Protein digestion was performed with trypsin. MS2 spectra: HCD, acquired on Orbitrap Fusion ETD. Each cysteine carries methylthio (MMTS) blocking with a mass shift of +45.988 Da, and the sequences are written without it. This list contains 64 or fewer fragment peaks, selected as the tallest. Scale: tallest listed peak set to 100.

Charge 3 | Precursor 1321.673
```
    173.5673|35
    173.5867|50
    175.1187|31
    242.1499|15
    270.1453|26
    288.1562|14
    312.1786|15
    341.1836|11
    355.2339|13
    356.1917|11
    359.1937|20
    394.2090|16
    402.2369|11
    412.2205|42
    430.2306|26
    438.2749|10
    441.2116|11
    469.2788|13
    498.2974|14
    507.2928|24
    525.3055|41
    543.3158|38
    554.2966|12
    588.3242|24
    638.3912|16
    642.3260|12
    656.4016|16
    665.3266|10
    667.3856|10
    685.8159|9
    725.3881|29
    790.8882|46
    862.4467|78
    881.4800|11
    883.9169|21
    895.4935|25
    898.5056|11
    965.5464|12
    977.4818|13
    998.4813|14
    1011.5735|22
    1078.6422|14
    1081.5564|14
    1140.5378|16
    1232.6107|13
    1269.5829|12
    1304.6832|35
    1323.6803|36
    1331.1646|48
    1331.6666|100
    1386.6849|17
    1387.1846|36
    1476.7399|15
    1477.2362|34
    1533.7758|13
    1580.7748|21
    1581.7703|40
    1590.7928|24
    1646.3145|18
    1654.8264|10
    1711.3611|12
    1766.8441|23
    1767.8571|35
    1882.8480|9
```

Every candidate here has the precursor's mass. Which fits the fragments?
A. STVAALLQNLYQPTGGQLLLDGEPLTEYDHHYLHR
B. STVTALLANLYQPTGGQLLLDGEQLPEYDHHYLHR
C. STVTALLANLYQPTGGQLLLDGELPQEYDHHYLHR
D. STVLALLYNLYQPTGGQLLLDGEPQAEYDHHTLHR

Pick A, STVAALLQNLYQPTGGQLLLDGEPLTEYDHHYLHR. Match counts for b and y ions: 21 for A, 9 for B, 9 for C and 3 for D.

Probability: 99%
Peak labels:
m/z 175.1187: y1
m/z 312.1786: y2
m/z 588.3242: y4
m/z 725.3881: y5
m/z 862.4467: y6
m/z 977.4818: y7
m/z 1140.5378: y8
m/z 1269.5829: y9
m/z 685.8159: y10++
m/z 1580.7748: y12
m/z 790.8882: y12++
m/z 1766.8441: y14
m/z 883.9169: y14++
m/z 1331.1646: y23++
m/z 1476.7399: y25++
m/z 288.1562: b3
m/z 359.1937: b4
m/z 430.2306: b5
m/z 543.3158: b6
m/z 656.4016: b7
m/z 898.5056: b9
m/z 1386.6849: y24-NH3++
m/z 1581.7703: y27-NH3++
m/z 270.1453: b3-H2O
m/z 341.1836: b4-H2O
m/z 412.2205: b5-H2O
m/z 525.3055: b6-H2O
m/z 638.3912: b7-H2O
m/z 881.4800: b9-NH3
m/z 402.2369: a5
m/z 242.1499: internal LQ
m/z 355.2339: internal LLQ
m/z 356.1917: internal LQN
m/z 441.2116: internal PTGGQ
m/z 469.2788: internal LLQN
m/z 554.2966: internal PTGGQL
m/z 1331.6666: y23++ isotope
m/z 1387.1846: y24-NH3++ isotope
m/z 1477.2362: y25++ isotope
m/z 1767.8571: y14 isotope